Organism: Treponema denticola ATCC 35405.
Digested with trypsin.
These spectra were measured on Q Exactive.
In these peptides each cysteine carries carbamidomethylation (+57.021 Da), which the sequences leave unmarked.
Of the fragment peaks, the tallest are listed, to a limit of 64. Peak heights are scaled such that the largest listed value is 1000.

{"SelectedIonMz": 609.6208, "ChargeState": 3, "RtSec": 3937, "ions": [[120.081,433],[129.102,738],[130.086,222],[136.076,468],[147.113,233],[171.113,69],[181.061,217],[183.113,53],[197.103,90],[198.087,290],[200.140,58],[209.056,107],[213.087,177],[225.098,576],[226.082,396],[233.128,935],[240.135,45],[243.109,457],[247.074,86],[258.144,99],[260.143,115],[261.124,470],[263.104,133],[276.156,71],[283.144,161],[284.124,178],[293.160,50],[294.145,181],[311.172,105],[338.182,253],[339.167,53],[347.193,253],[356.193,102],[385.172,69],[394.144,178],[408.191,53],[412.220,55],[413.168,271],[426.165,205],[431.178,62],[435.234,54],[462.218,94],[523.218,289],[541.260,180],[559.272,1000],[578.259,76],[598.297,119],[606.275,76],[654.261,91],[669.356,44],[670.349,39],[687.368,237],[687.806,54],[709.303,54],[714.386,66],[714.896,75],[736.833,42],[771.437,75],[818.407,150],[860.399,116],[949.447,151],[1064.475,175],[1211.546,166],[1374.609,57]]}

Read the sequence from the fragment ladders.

Precursor at m/z 609.6208 and 3+, hence neutral mass 1825.841 Da.

The y-ion series, read from the C-terminus, with a start of 19.018 (water plus a proton):
y1 147.113: +128.095 = K
y2 276.156: +129.043 = E
y3 347.193: +71.037 = A
y4 462.218: +115.025 = D
y5 559.272: +97.054 = P
y6 687.368: +128.096 = K
y7 818.407: +131.039 = M
y8 949.447: +131.040 = M
y9 1064.475: +115.028 = D
y10 1211.546: +147.071 = F
y11 1374.609: +163.063 = Y
From the final y ion to the full peptide (MH+): 452.24 = residues left unassigned

b ladder as read from the N-terminus, with a proton (1.007) as the base:
b2 243.109: +242.102 = perhaps N + Q (order unknown)
b3 356.193: +113.084 = L/I

Across the two ladders, b 356.193 to the complement of y 1374.609: 97.05 = P

Sequence with mass gaps: [242.102 Da]LPYFDMMKPDAEK. L = Leu or Ile.

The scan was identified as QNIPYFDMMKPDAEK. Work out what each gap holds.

242.102 Da is QN, whose residues add up to 242.102.
Calculated mass 1825.838 Da; observed 1825.841 Da.

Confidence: firm
Peak assignments:
147.113 → y1 +K
276.156 → y2 +E
347.193 → y3 +A
462.218 → y4 +D
559.272 → y5 +P
687.368 → y6 +K
818.407 → y7 +M
949.447 → y8 +M
1064.475 → y9 +D
1211.546 → y10 +F
606.275 → y10(2+)
1374.609 → y11 +Y
687.806 → y11(2+)
243.109 → b2 +QN
356.193 → b3 +I
129.102 → y1-H2O
130.086 → y1-NH3
258.144 → y2-H2O
541.260 → y5-H2O
669.356 → y6-H2O
225.098 → b2-H2O
226.082 → b2-NH3
338.182 → b3-H2O
339.167 → b3-NH3
435.234 → b4-H2O
598.297 → b5-H2O
860.399 → b7-H2O
213.087 → internal PD
233.128 → internal PY-CO
247.074 → internal DM
260.143 → internal MK
261.124 → internal PY
263.104 → internal FD
284.124 → internal PDA
394.144 → internal FDM
408.191 → internal PYF
412.220 → internal KPDA
413.168 → internal PDAE
426.165 → internal YFD
523.218 → internal PYFD
654.261 → internal PYFDM
120.081 → immonium F
136.076 → immonium Y